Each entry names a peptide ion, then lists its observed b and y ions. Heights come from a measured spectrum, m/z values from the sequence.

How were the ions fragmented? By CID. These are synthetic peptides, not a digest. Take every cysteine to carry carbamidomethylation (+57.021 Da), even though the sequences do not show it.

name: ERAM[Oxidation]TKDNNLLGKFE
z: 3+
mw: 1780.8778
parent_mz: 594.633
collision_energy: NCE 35
peaks:
  212.116: 8  # y3++
  252.615: 1  # b4++
  286.151: 44  # b2
  295.129: 334  # y2
  297.168: 17  # y5++
  303.139: 4  # b5++
  353.710: 4  # y6++
  357.188: 14  # b3
  367.187: 12  # b6++
  423.224: 83  # y3
  424.700: 111  # b7++
  480.245: 357  # y4
  481.722: 178  # b8++
  504.223: 99  # b4
  525.267: 39  # y9++
  538.743: 120  # b9++
  589.314: 4  # y10++
  593.329: 3  # y5
  605.271: 82  # b5
  639.838: 49  # y11++
  651.827: 133  # b11++
  680.338: 101  # b12++
  706.413: 143  # y6
  713.356: 52  # y12++
  733.366: 84  # b6
  744.385: 999  # b13++
  748.874: 42  # y13++
  817.920: 150  # b14++
  820.456: 49  # y7
  826.925: 46  # y14++
  848.393: 49  # b7
  934.499: 61  # y8
  962.436: 22  # b8
  1049.526: 50  # y9
  1076.479: 8  # b9
  1177.621: 3  # y10
  1189.563: 9  # b10
  1302.647: 6  # b11
  1359.669: 4  # b12

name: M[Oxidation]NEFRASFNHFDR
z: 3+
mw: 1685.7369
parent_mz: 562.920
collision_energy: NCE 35
peaks:
  175.119: 197  # y1
  219.111: 25  # y3++
  262.086: 117  # b2
  287.640: 205  # y4++
  290.146: 98  # y2
  344.662: 118  # y5++
  347.652: 77  # b5++
  383.171: 64  # b6++
  391.128: 138  # b3
  418.196: 124  # y6++
  426.687: 90  # b7++
  437.214: 473  # y3
  461.712: 142  # y7++
  497.230: 124  # y8++
  500.221: 60  # b8++
  538.197: 111  # b4
  557.243: 56  # b9++
  574.273: 297  # y4
  575.281: 225  # y9++
  625.772: 239  # b10++
  648.815: 999  # y10++
  688.316: 251  # y5
  694.298: 68  # b5
  699.306: 223  # b11++
  713.337: 778  # y11++
  756.820: 620  # b12++
  765.335: 82  # b6
  770.358: 557  # y12++
  835.385: 114  # y6
  852.367: 90  # b7
  922.417: 93  # y7
  993.454: 29  # y8
  999.435: 79  # b8
  1113.478: 100  # b9

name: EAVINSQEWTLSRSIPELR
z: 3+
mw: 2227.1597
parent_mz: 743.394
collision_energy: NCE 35
peaks:
  201.087: 1  # b2
  257.653: 5  # y4++
  288.203: 50  # y2
  300.155: 41  # b3
  314.195: 4  # y5++
  413.239: 22  # b4
  417.246: 5  # y3
  435.761: 13  # y7++
  479.277: 41  # y8++
  514.298: 265  # y4
  527.282: 12  # b5
  535.819: 70  # y9++
  586.343: 93  # y10++
  614.314: 19  # b6
  627.382: 23  # y5
  679.383: 105  # y11++
  714.414: 34  # y6
  757.884: 14  # b13++
  801.400: 8  # b14++
  807.934: 140  # y13++
  851.450: 543  # y14++
  857.942: 20  # b15++
  870.516: 7  # y7
  871.416: 10  # b8
  906.468: 4  # b16++
  908.471: 999  # y15++
  957.548: 23  # y8
  965.013: 538  # y16++
  1014.547: 145  # y17++
  1027.531: 6  # b18++
  1057.495: 7  # b9
  1070.632: 1  # y9
  1158.543: 8  # b10
  1171.679: 9  # y10
  1271.627: 1  # b11
  1357.759: 2  # y11
  1358.659: 5  # b12
  1701.892: 1  # y14
  1714.876: 1  # b15

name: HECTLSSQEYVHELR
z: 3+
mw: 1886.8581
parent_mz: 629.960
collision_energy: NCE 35
peaks:
  175.119: 1  # y1
  209.126: 6  # y3++
  214.073: 2  # b3++
  264.597: 17  # b4++
  267.109: 210  # b2
  277.656: 210  # y4++
  288.203: 383  # y2
  321.139: 35  # b5++
  327.190: 76  # y5++
  364.655: 85  # b6++
  408.171: 16  # b7++
  408.722: 183  # y6++
  417.246: 303  # y3
  427.139: 33  # b3
  472.201: 22  # b8++
  473.243: 53  # y7++
  528.187: 230  # b4
  536.722: 306  # b9++
  537.272: 306  # y8++
  554.305: 999  # y4
  580.788: 158  # y9++
  618.253: 260  # b10++
  624.304: 81  # y10++
  641.271: 249  # b5
  653.373: 542  # y5
  667.788: 24  # b11++
  680.846: 97  # y11++
  728.303: 232  # b6
  731.370: 174  # y12++
  736.317: 233  # b12++
  800.838: 639  # b13++
  811.386: 989  # y13++
  815.335: 78  # b7
  816.436: 600  # y6
  857.380: 150  # b14++
  875.907: 648  # y14++
  943.394: 113  # b8
  945.479: 349  # y7
  1072.436: 298  # b9
  1073.537: 250  # y8
  1160.569: 59  # y9
  1235.500: 113  # b10
  1247.601: 61  # y10
  1334.568: 123  # b11
  1360.686: 8  # y11
  1461.733: 6  # y12

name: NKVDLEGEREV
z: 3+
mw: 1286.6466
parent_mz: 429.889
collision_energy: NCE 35
peaks:
  202.119: 4  # y3++
  229.124: 32  # b4++
  243.145: 76  # b2
  247.129: 7  # y2
  266.640: 15  # y4++
  285.666: 108  # b5++
  295.151: 474  # y5++
  342.214: 55  # b3
  350.187: 999  # b6++
  359.672: 112  # y6++
  378.698: 115  # b7++
  403.230: 145  # y3
  416.214: 31  # y7++
  443.219: 48  # b8++
  457.241: 115  # b4
  473.727: 24  # y8++
  521.270: 36  # b9++
  523.262: 121  # y9++
  532.273: 109  # y4
  570.325: 234  # b5
  585.791: 165  # b10++
  587.309: 42  # y10++
  589.294: 781  # y5
  699.367: 171  # b6
  718.337: 27  # y6
  756.389: 12  # b7
  885.431: 1  # b8

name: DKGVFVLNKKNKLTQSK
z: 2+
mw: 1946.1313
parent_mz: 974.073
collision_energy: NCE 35
peaks:
  301.151: 1  # b3
  362.203: 24  # y3
  400.219: 23  # b4
  463.251: 135  # y4
  501.293: 9  # b9++
  547.287: 54  # b5
  565.340: 6  # b10++
  576.335: 85  # y5
  594.857: 5  # y10++
  622.362: 13  # b11++
  646.356: 90  # b6
  651.399: 13  # y11++
  686.409: 104  # b12++
  700.933: 10  # y12++
  704.430: 90  # y6
  742.951: 27  # b13++
  759.440: 119  # b7
  774.467: 113  # y13++
  793.475: 48  # b14++
  818.473: 192  # y7
  824.001: 36  # y14++
  852.512: 388  # y15++
  857.504: 387  # b15++
  873.483: 91  # b8
  901.020: 534  # b16++
  916.559: 999  # y16++
  946.568: 294  # y8
  1001.578: 115  # b9
  1074.663: 171  # y9
  1129.673: 107  # b10
  1188.706: 237  # y10
  1243.716: 35  # b11
  1301.790: 242  # y11
  1371.811: 124  # b12
  1400.858: 130  # y12
  1484.895: 110  # b13
  1547.927: 115  # y13
  1585.942: 57  # b14
  1646.995: 5  # y14
  1704.017: 8  # y15
  1714.001: 11  # b15

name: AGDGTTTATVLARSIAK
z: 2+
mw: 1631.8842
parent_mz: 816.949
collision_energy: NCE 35
peaks:
  244.093: 15  # b3
  301.114: 7  # b4
  331.234: 19  # y3
  402.162: 20  # b5
  418.266: 41  # y4
  429.282: 17  # y8++
  503.210: 11  # b6
  515.324: 19  # y10++
  565.848: 36  # y11++
  574.367: 130  # y5
  604.257: 60  # b7
  608.320: 26  # b13++
  616.372: 82  # y12++
  645.404: 226  # y6
  651.836: 44  # b14++
  666.896: 75  # y13++
  675.294: 41  # b8
  695.407: 999  # y14++
  708.378: 26  # b15++
  743.897: 70  # b16++
  752.920: 154  # y15++
  758.488: 408  # y7
  776.342: 60  # b9
  781.431: 84  # y16++
  857.557: 214  # y8
  875.411: 29  # b10
  958.604: 369  # y9
  988.495: 37  # b11
  1029.641: 281  # y10
  1059.532: 24  # b12
  1130.689: 242  # y11
  1215.633: 68  # b13
  1231.737: 124  # y12
  1302.665: 33  # b14
  1332.785: 13  # y13
  1389.806: 16  # y14
  1415.749: 198  # b15
  1486.786: 118  # b16
  1504.833: 26  # y15

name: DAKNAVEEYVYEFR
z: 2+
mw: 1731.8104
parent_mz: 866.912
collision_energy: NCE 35
peaks:
  315.166: 23  # b3
  322.187: 96  # y2
  429.204: 73  # b8++
  429.209: 73  # b4
  451.230: 109  # y3
  500.246: 89  # b5
  503.237: 9  # y7++
  560.269: 9  # b10++
  599.315: 161  # b6
  614.293: 382  # y4
  617.293: 16  # y9++
  652.812: 10  # y10++
  706.322: 19  # b12++
  709.833: 13  # y11++
  713.362: 221  # y5
  728.357: 71  # b7
  773.880: 545  # y12++
  779.857: 47  # b13++
  809.399: 503  # y13++
  857.400: 179  # b8
  876.425: 292  # y6
  1005.468: 407  # y7
  1020.463: 64  # b9
  1119.532: 122  # b10
  1134.510: 999  # y8
  1233.579: 497  # y9
  1282.595: 57  # b11
  1304.616: 406  # y10
  1411.638: 57  # b12
  1418.659: 439  # y11
  1546.754: 6  # y12
  1558.706: 32  # b13
  1617.791: 1  # y13

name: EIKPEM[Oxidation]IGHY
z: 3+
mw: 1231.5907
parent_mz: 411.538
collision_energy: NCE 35
peaks:
  160.074: 1  # y2++
  182.081: 157  # y1
  186.118: 4  # b3++
  243.134: 13  # b2
  245.126: 99  # y4++
  299.166: 17  # b5++
  318.644: 425  # y5++
  319.140: 425  # y2
  371.229: 17  # b3
  372.683: 17  # b6++
  376.162: 698  # y3
  383.165: 73  # y6++
  429.225: 7  # b7++
  431.692: 69  # y7++
  457.736: 5  # b8++
  468.282: 11  # b4
  489.246: 999  # y4
  495.739: 348  # y8++
  526.266: 109  # b9++
  552.281: 16  # y9++
  597.324: 10  # b5
  636.281: 48  # y5
  765.324: 2  # y6
  862.376: 2  # y7

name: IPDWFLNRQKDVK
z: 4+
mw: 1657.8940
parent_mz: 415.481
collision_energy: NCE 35
peaks:
  147.113: 7  # y1
  163.773: 1  # y4+++
  181.108: 1  # y3++
  206.459: 1  # y5+++
  211.144: 6  # b2
  245.155: 2  # y4++
  246.181: 97  # y2
  258.492: 1  # y6+++
  296.507: 1  # y7+++
  309.184: 1  # y5++
  326.171: 5  # b3
  334.201: 3  # y8+++
  361.208: 2  # y3
  383.224: 4  # y9+++
  387.235: 92  # y6++
  433.572: 1  # b10+++
  444.257: 17  # y7++
  445.251: 14  # y10+++
  471.914: 239  # b11+++
  483.593: 54  # y11+++
  489.303: 2  # y4
  500.799: 16  # y8++
  504.937: 5  # b12+++
  512.250: 4  # b4
  515.944: 999  # y12+++
  574.333: 12  # y9++
  585.806: 1  # b9++
  617.362: 1  # y5
  659.319: 9  # b5
  667.372: 19  # y10++
  707.367: 1  # b11++
  724.886: 11  # y11++
  772.403: 1  # b6
  886.446: 1  # b7
  887.506: 1  # y7
  1000.590: 1  # y8

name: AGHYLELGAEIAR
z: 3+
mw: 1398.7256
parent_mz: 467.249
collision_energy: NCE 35
peaks:
  129.066: 1  # b2
  175.119: 116  # y1
  180.124: 4  # y3++
  215.098: 7  # b4++
  244.645: 66  # y4++
  246.156: 297  # y2
  266.125: 7  # b3
  271.640: 26  # b5++
  280.164: 137  # y5++
  308.674: 303  # y6++
  336.161: 77  # b6++
  359.240: 840  # y3
  365.216: 461  # y7++
  392.703: 611  # b7++
  421.214: 359  # b8++
  429.188: 24  # b4
  456.732: 643  # b9++
  486.280: 23  # y9++
  488.283: 999  # y4
  521.254: 742  # b10++
  542.272: 55  # b5
  559.320: 393  # y5
  567.811: 11  # y10++
  577.796: 250  # b11++
  613.314: 74  # b12++
  616.341: 831  # y6
  636.341: 5  # y11++
  664.852: 3  # y12++
  671.315: 340  # b6
  729.425: 102  # y7
  784.399: 332  # b7
  841.420: 149  # b8
  858.468: 3  # y8
  912.457: 67  # b9
  971.552: 1  # y9
  1041.500: 52  # b10
  1154.584: 1  # b11

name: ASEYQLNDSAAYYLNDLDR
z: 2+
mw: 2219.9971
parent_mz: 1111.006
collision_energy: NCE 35
peaks:
  403.230: 93  # y3
  451.182: 36  # b4
  518.257: 100  # y4
  579.241: 53  # b5
  632.300: 324  # y5
  650.812: 158  # y11++
  692.325: 62  # b6
  745.384: 579  # y6
  765.347: 10  # y13++
  806.368: 59  # b7
  821.889: 16  # y14++
  885.918: 34  # y15++
  908.447: 999  # y7
  921.395: 140  # b8
  1008.427: 61  # b9
  1071.510: 558  # y8
  1075.487: 20  # y18++
  1079.464: 180  # b10
  1142.548: 467  # y9
  1150.501: 122  # b11
  1213.585: 126  # y10
  1300.617: 147  # y11
  1313.564: 212  # b12
  1415.644: 138  # y12
  1476.628: 120  # b13
  1529.687: 197  # y13
  1589.712: 38  # b14
  1642.771: 73  # y14
  1703.755: 25  # b15
  1770.829: 12  # y15
  1818.782: 13  # b16
  1931.866: 5  # b17
  1933.893: 28  # y16

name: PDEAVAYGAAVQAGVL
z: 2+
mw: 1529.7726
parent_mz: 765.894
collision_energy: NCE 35
peaks:
  231.170: 18  # y2
  288.192: 24  # y3
  342.130: 84  # b3
  359.229: 53  # y4
  413.167: 131  # b4
  487.287: 368  # y5
  512.235: 577  # b5
  583.272: 586  # b6
  586.356: 350  # y6
  657.393: 626  # y7
  728.430: 229  # y8
  746.336: 999  # b7
  785.452: 701  # y9
  803.357: 144  # b8
  874.394: 982  # b9
  945.431: 513  # b10
  948.515: 637  # y10
  1019.552: 947  # y11
  1044.500: 739  # b11
  1118.620: 79  # y12
  1172.558: 213  # b12
  1189.658: 41  # y13
  1243.595: 109  # b13
  1300.617: 294  # b14
  1318.700: 3  # y14
  1399.685: 23  # b15

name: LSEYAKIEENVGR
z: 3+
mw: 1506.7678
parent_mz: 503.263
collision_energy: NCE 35
peaks:
  166.108: 1  # y3++
  175.119: 25  # y1
  201.123: 179  # b2
  223.130: 7  # y4++
  232.140: 60  # y2
  287.651: 8  # y5++
  330.166: 29  # b3
  331.209: 33  # y3
  352.172: 17  # y6++
  403.226: 13  # b7++
  408.714: 46  # y7++
  445.252: 79  # y4
  467.748: 74  # b8++
  472.762: 79  # y8++
  493.229: 127  # b4
  508.280: 4  # y9++
  532.269: 40  # b9++
  564.266: 44  # b5
  574.294: 65  # y5
  589.812: 538  # y10++
  638.825: 11  # b11++
  654.333: 999  # y11++
  667.335: 13  # b12++
  692.361: 15  # b6
  697.849: 792  # y12++
  703.337: 275  # y6
  805.445: 19  # b7
  816.421: 36  # y7
  934.488: 10  # b8
  944.516: 7  # y8
  1063.531: 1  # b9
  1177.573: 3  # b10